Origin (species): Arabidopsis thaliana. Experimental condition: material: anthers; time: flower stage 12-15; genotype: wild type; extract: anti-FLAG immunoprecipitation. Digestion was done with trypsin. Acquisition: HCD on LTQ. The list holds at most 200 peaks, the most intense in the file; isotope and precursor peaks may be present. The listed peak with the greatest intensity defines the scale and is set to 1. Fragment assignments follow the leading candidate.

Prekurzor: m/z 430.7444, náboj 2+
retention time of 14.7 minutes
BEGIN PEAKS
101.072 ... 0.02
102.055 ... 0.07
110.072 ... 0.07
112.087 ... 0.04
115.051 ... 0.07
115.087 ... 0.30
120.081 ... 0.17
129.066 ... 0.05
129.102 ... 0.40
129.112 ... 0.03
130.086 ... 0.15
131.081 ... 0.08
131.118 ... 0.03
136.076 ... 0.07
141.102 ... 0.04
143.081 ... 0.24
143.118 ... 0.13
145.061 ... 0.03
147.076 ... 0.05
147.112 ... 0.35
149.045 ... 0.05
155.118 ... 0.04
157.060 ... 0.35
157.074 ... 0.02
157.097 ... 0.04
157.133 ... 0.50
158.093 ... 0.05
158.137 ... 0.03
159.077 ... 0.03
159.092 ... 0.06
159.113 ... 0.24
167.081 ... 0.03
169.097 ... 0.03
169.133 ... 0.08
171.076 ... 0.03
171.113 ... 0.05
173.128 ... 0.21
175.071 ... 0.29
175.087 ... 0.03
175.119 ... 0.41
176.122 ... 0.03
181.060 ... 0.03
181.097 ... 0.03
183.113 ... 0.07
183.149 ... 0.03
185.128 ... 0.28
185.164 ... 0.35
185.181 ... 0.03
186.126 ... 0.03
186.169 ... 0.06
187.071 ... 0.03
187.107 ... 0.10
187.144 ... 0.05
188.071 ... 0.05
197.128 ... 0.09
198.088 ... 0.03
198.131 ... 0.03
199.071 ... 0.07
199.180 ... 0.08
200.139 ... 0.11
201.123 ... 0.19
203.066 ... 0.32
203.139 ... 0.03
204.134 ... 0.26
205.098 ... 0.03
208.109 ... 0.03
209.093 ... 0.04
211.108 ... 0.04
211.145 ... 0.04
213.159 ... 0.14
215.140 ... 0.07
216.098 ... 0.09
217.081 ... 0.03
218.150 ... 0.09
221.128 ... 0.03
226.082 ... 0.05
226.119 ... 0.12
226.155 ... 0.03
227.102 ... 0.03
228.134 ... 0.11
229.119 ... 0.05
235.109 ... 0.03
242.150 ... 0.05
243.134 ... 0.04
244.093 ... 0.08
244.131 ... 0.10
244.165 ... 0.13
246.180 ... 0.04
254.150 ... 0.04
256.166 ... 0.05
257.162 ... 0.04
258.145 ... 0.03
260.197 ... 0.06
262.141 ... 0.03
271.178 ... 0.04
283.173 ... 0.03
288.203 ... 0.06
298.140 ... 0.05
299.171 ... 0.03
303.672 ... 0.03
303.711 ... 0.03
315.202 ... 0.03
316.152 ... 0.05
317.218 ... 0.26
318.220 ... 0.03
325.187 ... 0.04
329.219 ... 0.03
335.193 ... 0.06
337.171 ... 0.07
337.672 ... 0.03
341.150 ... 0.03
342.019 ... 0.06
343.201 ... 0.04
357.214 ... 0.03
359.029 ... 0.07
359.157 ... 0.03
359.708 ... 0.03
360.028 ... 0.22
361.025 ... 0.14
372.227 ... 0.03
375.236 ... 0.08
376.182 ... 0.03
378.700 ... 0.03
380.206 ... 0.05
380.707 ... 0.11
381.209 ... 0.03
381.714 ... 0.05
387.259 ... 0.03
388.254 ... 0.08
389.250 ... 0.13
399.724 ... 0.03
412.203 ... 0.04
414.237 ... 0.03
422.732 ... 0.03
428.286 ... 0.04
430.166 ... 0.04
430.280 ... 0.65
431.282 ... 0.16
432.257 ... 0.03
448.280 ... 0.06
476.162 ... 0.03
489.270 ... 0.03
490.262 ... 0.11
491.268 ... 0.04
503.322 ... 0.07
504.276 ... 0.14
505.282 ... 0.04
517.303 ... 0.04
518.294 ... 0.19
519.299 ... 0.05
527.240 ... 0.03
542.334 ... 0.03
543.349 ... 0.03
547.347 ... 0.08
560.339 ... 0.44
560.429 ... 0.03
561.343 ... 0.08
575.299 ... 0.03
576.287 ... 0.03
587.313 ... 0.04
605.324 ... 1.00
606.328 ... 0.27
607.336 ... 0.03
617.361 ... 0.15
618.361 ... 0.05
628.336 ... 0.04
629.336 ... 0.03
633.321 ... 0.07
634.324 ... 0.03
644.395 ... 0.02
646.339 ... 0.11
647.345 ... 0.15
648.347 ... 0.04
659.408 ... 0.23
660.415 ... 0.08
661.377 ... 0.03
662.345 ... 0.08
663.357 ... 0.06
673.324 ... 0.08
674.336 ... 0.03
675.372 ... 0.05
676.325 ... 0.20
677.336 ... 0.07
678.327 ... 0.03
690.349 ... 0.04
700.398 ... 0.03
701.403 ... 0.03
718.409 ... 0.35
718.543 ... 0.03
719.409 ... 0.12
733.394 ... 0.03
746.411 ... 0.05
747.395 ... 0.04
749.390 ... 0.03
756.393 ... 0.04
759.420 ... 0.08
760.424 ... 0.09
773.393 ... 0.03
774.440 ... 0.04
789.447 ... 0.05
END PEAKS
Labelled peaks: y1 +R 175.12; y2 +L 288.20; y3 +T 389.25; y4 +E 518.29; y5 +S 605.32; y6 +L 718.41; y6^2 359.71; y7 +A 789.45; b2 +AA 143.08; b3 +L 256.17; b4 +S 343.20; y1-NH3 158.09; y2-NH3 271.18; y3-NH3 372.23; y5-H2O 587.31; y6-H2O 700.40; b4-H2O 325.19; a2 115.09; a4 315.20; E immonium 102.06; R-NH3 immonium 112.09; R immonium 129.11; y1+i 176.12; y4+i 519.30; y5+i 606.33; y5+2i 607.34; y6+i 719.41
Best match: AALSETLR [uncertain, 50%]; or AAISETLR [uncertain, 50%]
The I/L forms fit the peaks equally well.